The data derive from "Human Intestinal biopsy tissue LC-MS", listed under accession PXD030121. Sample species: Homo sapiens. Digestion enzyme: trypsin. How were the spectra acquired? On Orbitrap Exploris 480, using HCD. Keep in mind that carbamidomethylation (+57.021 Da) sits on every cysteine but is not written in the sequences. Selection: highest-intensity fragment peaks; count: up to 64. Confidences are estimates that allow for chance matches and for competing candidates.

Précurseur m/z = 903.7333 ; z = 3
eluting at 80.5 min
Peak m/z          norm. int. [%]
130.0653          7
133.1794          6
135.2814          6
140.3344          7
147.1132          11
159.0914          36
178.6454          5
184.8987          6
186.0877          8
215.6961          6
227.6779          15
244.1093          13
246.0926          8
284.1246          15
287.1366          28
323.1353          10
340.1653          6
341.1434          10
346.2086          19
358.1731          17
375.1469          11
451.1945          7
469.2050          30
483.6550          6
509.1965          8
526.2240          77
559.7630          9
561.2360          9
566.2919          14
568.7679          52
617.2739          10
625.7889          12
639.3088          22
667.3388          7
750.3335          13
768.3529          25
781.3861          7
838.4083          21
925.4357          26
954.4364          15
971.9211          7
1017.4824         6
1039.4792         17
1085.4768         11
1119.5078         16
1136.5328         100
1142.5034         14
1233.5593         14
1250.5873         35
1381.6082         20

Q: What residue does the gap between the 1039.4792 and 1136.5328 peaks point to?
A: gap=97.0536; residue=proline (P); residue mass=97.0528

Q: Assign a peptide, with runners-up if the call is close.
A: (-17.03)-QATGQGLEWMGWMNPNSGNTGYAQK
How sure: 99%

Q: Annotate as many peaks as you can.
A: 147.1132 (y(1)), 346.2086 (y(3)), 566.2919 (y(5)), 667.3388 (y(6)), 781.3861 (y(7)), 838.4083 (y(8)), 925.4357 (y(9)), 1039.4792 (y(10)), 1136.5328 (y(11)), 568.7679 (y(11) 2+), 1250.5873 (y(12)), 625.7889 (y(12) 2+), 1381.6082 (y(13)), 284.1246 (b(3)), 341.1434 (b(4)), 469.2050 (b(5)), 526.2240 (b(6)), 639.3088 (b(7)), 768.3529 (b(8)), 954.4364 (b(9)), 1085.4768 (b(10)), 1142.5034 (b(11)), 1119.5078 (y(11)-NH3), 559.7630 (y(11)-H2O 2+), 1233.5593 (y(12)-NH3), 617.2739 (y(12)-NH3 2+), 323.1353 (b(4)-H2O), 451.1945 (b(5)-H2O), 509.1965 (b(6)-NH3), 750.3335 (b(8)-H2O), 186.0877 (internal GQ), 244.1093 (internal GW), 246.0926 (internal MN), 287.1366 (internal TGQ), 358.1731 (internal ATGQ), 375.1469 (internal WMG), 159.0914 (Imm-W)

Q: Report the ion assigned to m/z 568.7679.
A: The signal at m/z 568.7679 is annotated y(11) 2+: the last 11 residues (PNSGNTGYAQK), charge 2+.

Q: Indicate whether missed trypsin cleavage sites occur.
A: No missed cleavages.

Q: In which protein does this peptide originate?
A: Immunoglobulin heavy variable 1-8 (IGHV1-8, P0DP01), residues 58 to 82.

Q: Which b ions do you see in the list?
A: b3, b4, b5, b6, b7, b8, b9, b10 and b11.